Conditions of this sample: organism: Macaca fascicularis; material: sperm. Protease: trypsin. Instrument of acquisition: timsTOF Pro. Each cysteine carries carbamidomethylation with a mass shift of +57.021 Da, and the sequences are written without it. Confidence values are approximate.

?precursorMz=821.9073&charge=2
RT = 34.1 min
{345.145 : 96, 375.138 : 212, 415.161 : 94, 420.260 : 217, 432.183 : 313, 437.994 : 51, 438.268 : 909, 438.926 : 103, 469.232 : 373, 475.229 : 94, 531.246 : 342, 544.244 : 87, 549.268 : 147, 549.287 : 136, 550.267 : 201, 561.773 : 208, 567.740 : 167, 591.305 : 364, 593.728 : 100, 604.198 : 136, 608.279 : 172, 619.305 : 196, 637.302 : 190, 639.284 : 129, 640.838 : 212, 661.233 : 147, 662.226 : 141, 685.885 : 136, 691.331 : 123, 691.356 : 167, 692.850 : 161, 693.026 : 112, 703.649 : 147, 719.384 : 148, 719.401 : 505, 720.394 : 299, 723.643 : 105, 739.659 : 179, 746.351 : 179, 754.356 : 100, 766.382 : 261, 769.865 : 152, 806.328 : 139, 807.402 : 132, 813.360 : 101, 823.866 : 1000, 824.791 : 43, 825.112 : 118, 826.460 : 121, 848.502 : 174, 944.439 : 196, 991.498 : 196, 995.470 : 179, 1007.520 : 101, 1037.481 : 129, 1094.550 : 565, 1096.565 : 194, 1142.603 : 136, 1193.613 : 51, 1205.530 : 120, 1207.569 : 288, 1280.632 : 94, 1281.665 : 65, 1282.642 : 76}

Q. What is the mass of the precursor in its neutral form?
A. 1641.800 Da, obtained as 2 × (m/z − 1.00728).

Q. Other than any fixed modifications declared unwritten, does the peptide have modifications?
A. No, none to report.

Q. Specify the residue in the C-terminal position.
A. Lysine (K).

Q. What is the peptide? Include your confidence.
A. NFTSVSCKPPSPPPK (0.99)

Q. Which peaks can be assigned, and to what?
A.
y4: 438.268
y7: 719.401
y9: 1007.520
y10: 1094.550
y11: 1193.613
y12: 1280.632
y12++: 640.838
y13++: 691.356
b5: 549.268
b11: 1205.530
y4-H2O: 420.260
b4-H2O: 432.183
b5-H2O: 531.246
b13-H2O++: 691.331
int VSCK: 475.229